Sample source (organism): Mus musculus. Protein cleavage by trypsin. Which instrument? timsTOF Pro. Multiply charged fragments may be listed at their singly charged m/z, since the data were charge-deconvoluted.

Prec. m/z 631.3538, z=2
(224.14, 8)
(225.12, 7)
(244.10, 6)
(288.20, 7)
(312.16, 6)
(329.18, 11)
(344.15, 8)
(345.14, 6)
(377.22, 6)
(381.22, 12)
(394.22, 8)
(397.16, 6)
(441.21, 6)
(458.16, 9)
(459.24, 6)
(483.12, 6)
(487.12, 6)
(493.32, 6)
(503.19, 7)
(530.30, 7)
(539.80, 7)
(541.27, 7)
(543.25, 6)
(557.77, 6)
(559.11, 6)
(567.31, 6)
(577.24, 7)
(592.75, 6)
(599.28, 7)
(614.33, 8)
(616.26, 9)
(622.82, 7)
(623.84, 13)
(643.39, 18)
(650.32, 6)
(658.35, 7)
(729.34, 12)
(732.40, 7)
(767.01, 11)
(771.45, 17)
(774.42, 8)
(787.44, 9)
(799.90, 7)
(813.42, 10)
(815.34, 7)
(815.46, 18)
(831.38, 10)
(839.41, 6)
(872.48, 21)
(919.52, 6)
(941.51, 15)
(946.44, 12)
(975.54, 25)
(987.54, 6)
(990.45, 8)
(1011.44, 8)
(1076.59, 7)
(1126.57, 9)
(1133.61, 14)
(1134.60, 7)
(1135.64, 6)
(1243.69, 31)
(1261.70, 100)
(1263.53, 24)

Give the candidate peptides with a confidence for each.
KGTGFQLNQLR
Certainty: 99%

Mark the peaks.
y2 at 288.20, y4 at 530.30, y10^2+ at 567.31, y5 at 643.39, b7 at 732.40, y6 at 771.45, y8 at 975.54, y9 at 1076.59, y10 at 1133.61, precursor at 1261.70

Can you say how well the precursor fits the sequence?
The deviation from the calculated m/z of 631.3542 is -0.7 ppm.